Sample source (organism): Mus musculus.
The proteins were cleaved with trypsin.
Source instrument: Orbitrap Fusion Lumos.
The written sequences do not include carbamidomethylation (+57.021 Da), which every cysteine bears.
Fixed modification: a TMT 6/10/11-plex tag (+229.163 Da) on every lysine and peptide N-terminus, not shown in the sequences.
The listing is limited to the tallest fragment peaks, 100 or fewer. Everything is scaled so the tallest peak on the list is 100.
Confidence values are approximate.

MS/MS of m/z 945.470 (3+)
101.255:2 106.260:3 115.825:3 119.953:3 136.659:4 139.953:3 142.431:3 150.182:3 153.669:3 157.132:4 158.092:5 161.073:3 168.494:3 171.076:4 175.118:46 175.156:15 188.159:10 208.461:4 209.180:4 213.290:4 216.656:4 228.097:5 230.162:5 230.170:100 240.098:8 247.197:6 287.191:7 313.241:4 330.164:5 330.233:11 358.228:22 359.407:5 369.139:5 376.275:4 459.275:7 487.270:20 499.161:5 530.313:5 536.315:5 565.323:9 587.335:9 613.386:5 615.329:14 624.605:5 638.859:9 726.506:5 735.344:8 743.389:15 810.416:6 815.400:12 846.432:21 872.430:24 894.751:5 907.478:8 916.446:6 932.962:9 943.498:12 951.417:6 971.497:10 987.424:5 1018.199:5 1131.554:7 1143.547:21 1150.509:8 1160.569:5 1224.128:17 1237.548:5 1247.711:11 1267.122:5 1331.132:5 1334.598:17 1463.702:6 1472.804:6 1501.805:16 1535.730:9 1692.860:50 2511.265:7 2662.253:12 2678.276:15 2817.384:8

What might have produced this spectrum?
QEQQEVGDKPSAGASECTVAER, 0.99

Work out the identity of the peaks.
230.170 = cleaved tag | 175.118 = y1 | 872.430 = b5 | 358.228 = b1 | 1143.547 = b8 | 846.432 = y14++ | 487.270 = b2 | 1334.598 = y13 | 743.389 = b4 | 615.329 = b3 | 943.498 = a6 | 330.233 = a1 | 971.497 = b6 | 587.335 = a3 | 1150.509 = y11 | 735.344 = y6 | 459.275 = a2 | 951.417 = y8 | 1237.548 = y12 | 158.092 = y1-NH3 | 613.386 = int(KPSA) | 530.313 = int(GDK)